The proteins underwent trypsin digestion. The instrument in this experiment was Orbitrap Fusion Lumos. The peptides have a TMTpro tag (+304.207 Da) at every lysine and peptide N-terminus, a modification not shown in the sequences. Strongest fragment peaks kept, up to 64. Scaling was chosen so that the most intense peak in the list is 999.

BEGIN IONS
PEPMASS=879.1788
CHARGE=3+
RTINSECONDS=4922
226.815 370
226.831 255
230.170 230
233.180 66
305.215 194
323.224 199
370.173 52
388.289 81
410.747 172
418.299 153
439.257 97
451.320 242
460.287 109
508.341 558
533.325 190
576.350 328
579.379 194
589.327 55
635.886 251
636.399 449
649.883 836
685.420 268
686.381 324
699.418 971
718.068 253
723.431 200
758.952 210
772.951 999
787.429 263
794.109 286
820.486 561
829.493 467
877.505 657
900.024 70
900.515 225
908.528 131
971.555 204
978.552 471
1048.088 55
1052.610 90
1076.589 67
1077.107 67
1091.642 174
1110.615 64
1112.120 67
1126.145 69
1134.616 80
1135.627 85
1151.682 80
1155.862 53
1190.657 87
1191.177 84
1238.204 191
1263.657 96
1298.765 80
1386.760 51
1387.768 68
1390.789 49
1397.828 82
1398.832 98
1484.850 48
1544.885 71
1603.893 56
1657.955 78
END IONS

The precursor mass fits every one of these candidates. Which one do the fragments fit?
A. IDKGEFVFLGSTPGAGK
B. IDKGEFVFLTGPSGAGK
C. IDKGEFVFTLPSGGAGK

The answer is IDKGEFVFLTGPSGAGK, option B.

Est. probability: 0.99
Identified fragments: {"tag ion": 305.215, "internal-PSGAG": 370.173, "y6++": 410.747, "b1": 418.299, "y7++": 439.257, "y1": 451.320, "y2": 508.341, "b2": 533.325, "b5++": 576.350, "y3": 579.379, "y4": 636.399, "b6++": 649.883, "b7++": 699.418, "y5": 723.431, "b8++": 772.951, "y6": 820.486, "b9++": 829.493, "y7": 877.505, "b11-NH3++": 900.024, "b11++": 908.528, "y8": 978.552, "y9": 1091.642, "b5": 1151.682, "b6": 1298.765, "b7": 1397.828, "b7 isotope": 1398.832, "y12": 1484.850, "b8": 1544.885}